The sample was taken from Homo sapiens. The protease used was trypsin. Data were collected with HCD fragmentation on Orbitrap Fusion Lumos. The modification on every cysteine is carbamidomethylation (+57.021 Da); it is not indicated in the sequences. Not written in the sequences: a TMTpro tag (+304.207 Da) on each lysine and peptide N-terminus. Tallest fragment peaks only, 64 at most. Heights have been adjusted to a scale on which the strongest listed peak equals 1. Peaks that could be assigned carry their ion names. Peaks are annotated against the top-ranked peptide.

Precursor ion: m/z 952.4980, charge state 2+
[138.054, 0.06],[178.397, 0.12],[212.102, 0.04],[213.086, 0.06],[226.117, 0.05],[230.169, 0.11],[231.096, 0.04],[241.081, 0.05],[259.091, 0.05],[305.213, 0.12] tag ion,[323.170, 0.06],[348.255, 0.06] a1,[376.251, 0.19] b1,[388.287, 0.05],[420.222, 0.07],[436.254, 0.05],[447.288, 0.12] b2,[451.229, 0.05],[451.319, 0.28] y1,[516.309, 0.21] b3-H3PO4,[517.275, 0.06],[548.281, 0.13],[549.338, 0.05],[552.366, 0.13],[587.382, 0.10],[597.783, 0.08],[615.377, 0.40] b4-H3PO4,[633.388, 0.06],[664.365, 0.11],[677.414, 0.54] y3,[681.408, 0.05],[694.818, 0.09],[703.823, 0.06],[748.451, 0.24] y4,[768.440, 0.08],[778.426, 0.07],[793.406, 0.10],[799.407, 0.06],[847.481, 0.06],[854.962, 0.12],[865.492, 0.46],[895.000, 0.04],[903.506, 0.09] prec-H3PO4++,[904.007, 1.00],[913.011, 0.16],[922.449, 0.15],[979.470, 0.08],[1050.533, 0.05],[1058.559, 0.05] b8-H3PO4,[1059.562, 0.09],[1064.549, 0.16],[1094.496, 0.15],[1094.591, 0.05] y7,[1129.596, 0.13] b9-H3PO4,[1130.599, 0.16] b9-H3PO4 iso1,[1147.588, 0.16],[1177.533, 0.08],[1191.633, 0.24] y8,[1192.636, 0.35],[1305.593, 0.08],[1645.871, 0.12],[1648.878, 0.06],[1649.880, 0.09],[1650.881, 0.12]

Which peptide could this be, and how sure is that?
AAS(+79.97)VPCSVAPEK [0.99]

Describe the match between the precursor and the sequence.
Theoretical m/z 952.4958; mass error +2.3 ppm.

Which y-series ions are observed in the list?
y1, y3, y4, y7 and y8.